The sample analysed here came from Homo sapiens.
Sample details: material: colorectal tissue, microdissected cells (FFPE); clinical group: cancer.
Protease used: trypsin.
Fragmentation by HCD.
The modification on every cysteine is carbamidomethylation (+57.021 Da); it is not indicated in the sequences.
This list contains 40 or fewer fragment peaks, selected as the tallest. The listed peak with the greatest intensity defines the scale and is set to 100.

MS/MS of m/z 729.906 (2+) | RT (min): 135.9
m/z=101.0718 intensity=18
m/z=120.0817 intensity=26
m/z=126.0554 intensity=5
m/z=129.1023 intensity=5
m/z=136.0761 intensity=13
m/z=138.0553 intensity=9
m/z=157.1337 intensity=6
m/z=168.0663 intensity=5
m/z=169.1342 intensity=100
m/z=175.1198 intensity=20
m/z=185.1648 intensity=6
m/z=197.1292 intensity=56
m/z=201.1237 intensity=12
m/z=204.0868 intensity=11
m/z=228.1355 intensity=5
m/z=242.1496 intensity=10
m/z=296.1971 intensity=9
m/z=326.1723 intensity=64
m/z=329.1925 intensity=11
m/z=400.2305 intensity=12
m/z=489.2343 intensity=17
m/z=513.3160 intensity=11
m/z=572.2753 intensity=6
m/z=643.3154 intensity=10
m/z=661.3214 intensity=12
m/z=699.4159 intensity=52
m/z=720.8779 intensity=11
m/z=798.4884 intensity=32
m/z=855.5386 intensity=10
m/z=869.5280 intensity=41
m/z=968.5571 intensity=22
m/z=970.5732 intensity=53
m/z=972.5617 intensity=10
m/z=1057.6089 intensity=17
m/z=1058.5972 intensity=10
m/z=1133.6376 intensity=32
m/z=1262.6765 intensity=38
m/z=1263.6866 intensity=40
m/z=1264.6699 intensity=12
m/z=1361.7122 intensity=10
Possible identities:
1. PVEYTAVSVLAGPR	confident
Modified residues: none
Molecular formula: C66H107N17O20
Theoretical neutral mass: 1457.7878 Da
Intensity explained: 74%
Bond coverage: 10 of 13
From protein: ADP-ribose pyrophosphatase, mitochondrial (NUDT9, Q9BW91)
Residues: 96-109
Organism: Homo sapiens
Stretches of unproven order: P1-V2, S8-V9, G12-P13
Peak assignments:
ion	m/z
immonium Y	136.0761
a2	169.1342
y1	175.1198
b2	197.1292
internal LAG	242.1496
b3	326.1723
y3	329.1925
y4	400.2305
b4	489.2343
y5	513.3160
b5-18	572.2753
b6-18	643.3154
b6	661.3214
y7	699.4159
y8	798.4884
y9	869.5280
y10	970.5732
y11	1133.6376
y12	1262.6765
y12+i	1263.6866